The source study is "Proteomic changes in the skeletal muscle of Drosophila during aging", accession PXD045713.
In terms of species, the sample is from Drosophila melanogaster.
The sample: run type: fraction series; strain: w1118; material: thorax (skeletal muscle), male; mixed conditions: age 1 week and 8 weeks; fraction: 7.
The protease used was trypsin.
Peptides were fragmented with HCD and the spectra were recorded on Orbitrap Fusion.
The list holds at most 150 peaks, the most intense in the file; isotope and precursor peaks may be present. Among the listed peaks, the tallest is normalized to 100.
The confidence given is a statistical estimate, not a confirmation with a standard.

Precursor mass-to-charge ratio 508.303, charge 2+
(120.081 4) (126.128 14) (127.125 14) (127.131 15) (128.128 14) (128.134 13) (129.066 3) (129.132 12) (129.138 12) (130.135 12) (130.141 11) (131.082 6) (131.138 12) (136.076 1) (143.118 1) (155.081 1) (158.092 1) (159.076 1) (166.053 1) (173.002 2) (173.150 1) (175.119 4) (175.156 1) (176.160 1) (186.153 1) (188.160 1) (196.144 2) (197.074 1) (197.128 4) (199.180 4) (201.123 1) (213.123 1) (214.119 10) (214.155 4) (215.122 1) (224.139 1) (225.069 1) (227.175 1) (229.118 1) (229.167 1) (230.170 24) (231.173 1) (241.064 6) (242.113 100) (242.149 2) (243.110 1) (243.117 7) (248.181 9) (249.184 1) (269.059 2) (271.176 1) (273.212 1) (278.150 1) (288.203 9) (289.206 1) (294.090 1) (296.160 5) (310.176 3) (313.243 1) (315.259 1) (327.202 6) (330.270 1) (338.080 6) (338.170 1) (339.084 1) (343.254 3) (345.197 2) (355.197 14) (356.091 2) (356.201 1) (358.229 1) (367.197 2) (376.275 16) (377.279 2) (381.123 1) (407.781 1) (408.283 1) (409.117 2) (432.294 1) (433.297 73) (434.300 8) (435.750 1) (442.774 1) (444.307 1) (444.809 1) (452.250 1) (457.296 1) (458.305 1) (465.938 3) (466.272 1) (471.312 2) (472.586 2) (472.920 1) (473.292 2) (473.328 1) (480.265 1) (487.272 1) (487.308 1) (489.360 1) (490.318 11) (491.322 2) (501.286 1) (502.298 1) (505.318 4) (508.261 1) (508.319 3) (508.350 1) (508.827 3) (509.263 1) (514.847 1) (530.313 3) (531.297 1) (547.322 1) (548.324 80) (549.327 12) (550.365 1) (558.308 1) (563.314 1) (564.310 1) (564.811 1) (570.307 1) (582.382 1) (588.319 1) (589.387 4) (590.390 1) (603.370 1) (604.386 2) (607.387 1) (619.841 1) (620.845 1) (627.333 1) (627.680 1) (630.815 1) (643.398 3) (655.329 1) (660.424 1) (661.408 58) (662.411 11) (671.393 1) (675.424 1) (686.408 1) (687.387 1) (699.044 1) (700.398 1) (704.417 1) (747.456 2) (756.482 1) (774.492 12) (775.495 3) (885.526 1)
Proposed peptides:
- [Acetyl]-AQIIDGK[TMT6plex] [high]
Bonds covered: 5 of 6; Protein's organism: Drosophila melanogaster; Order taken from the database: A1-Q2
Fragment assignments: 126.13 -> reporter ion; 127.13 -> reporter ion; 127.13 -> reporter ion; 128.13 -> reporter ion; 128.13 -> reporter ion; 129.13 -> reporter ion; 129.14 -> reporter ion; 130.14 -> reporter ion; 130.14 -> reporter ion; 131.14 -> reporter ion; 199.18 -> int II-CO; 201.12 -> int ID-CO; 214.12 -> a2; 214.16 -> int QI-CO; 215.12 -> a2 M+1; 227.18 -> int II; 229.12 -> int ID; 230.17 -> intact tag; 231.17 -> intact tag M+1; 242.11 -> b2; 242.15 -> int QI; 243.12 -> b2 M+1; 327.20 -> a3; 338.17 -> b3-NH3; 355.20 -> b3; 356.20 -> b3 M+1; 376.28 -> y1; 377.28 -> y1 M+1; 433.30 -> y2; 434.30 -> y2 M+1; 442.77 -> y6-H2O++; 530.31 -> y3-H2O; 531.30 -> y3-NH3; 548.32 -> y3; 549.33 -> y3 M+1; 643.40 -> y4-H2O; 661.41 -> y4; 662.41 -> y4 M+1; 756.48 -> y5-H2O; 774.49 -> y5; 775.50 -> y5 M+1; 885.53 -> y6-NH3